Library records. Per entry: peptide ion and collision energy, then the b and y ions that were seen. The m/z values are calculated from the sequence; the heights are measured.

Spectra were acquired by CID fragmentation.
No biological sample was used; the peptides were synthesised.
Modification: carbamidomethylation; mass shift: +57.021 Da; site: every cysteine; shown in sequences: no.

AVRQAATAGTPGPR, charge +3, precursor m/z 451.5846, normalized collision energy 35
136.589	1	y(2)^2
165.100	3	y(3)^2
171.113	16	b(2)
175.119	20	y(1)
213.627	239	y(4)^2
228.140	9	b(4)^2
263.658	30	b(5)^2
264.150	66	y(5)^2
272.172	21	y(2)
299.177	147	b(6)^2
327.214	118	b(3)
328.180	38	y(7)^2
329.193	128	y(3)
349.701	264	b(7)^2
378.704	75	y(8)^2
385.219	665	b(8)^2
413.730	190	b(9)^2
414.222	190	y(9)^2
426.246	999	y(4)
455.272	328	b(4)
464.254	514	b(10)^2
512.780	39	b(11)^2
513.770	20	y(11)^2
526.310	97	b(5)
527.294	130	y(5)
541.291	21	b(12)^2
584.315	430	y(6)
589.817	9	b(13)^2
591.821	29	y(12)^2
597.347	319	b(6)
641.355	13	y(13)^2
655.352	51	y(7)
698.394	187	b(7)
756.400	35	y(8)
769.432	116	b(8)
826.453	23	b(9)
827.437	12	y(9)
927.501	49	b(10)

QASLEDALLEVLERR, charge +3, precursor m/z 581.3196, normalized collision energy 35
166.114	52	y(2)^2
175.119	18	y(1)
200.103	16	b(2)
230.635	1	y(3)^2
287.135	7	b(3)
287.177	7	y(4)^2
331.220	32	y(2)
400.219	6	b(4)
401.233	20	y(6)^2
457.775	27	y(7)^2
460.263	10	y(3)
514.317	27	y(8)^2
529.262	6	b(5)
549.835	342	y(9)^2
573.347	6	y(4)
607.349	632	y(10)^2
644.289	10	b(6)
671.870	999	y(11)^2
672.415	862	y(5)
715.326	1	b(7)
728.412	169	y(12)^2
771.928	868	y(13)^2
784.420	64	b(14)^2
801.458	6	y(6)
807.446	42	y(14)^2
828.410	2	b(8)
914.542	2	y(7)
941.494	1	b(9)
1027.626	1	y(8)
1070.536	1	b(10)
1169.605	1	b(11)
1213.690	2	y(10)
1282.689	1	b(12)
1342.733	1	y(11)
1411.731	2	b(13)

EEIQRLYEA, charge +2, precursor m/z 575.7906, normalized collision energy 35
219.098	122	y(2)
259.092	44	b(2)
326.177	54	y(5)^2
372.177	45	b(3)
382.161	129	y(3)
385.214	41	b(6)^2
390.206	7	y(6)^2
446.748	50	y(7)^2
495.245	107	y(4)
511.269	25	y(8)^2
531.267	999	b(8)^2
651.346	168	y(5)
656.336	29	b(5)
769.420	182	b(6)
779.405	124	y(6)
892.489	111	y(7)
932.484	341	b(7)
1061.526	3	b(8)

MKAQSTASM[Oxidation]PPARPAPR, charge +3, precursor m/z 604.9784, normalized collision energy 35
172.108	1	y(3)^2
175.119	4	y(1)
230.123	1	b(4)^2
260.143	64	b(2)
272.172	3	y(2)
273.639	2	b(5)^2
324.163	6	b(6)^2
331.180	40	b(3)
334.204	2	y(6)^2
343.209	7	y(3)
382.730	5	y(7)^2
403.197	3	b(8)^2
431.256	44	y(8)^2
440.262	28	y(4)
459.238	31	b(4)
504.774	27	y(9)^2
525.241	5	b(10)^2
546.270	35	b(5)
548.290	95	y(10)^2
583.809	471	y(11)^2
596.363	160	y(5)
609.286	5	b(12)^2
634.332	197	y(12)^2
647.318	29	b(6)
667.400	3	y(6)
677.848	455	y(13)^2
687.337	16	b(13)^2
718.355	32	b(7)
741.878	273	y(14)^2
764.453	58	y(7)
777.396	999	y(15)^2
805.387	9	b(8)
819.908	26	b(16)^2
841.444	25	y(16)^2
861.505	9	y(8)
952.423	14	b(9)
1008.541	1	y(9)
1049.475	1	b(10)
1095.573	2	y(10)

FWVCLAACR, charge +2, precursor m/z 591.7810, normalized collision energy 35
175.119	61	y(1)
239.116	8	y(4)^2
334.155	555	b(2)
335.150	161	y(2)
406.187	304	y(3)
425.207	48	y(7)^2
433.223	187	b(3)
477.224	309	y(4)
518.247	90	y(8)^2
706.338	146	b(5)
750.339	596	y(6)
777.375	194	b(6)
848.412	99	b(7)
849.407	999	y(7)
1008.443	71	b(8)
1035.486	19	y(8)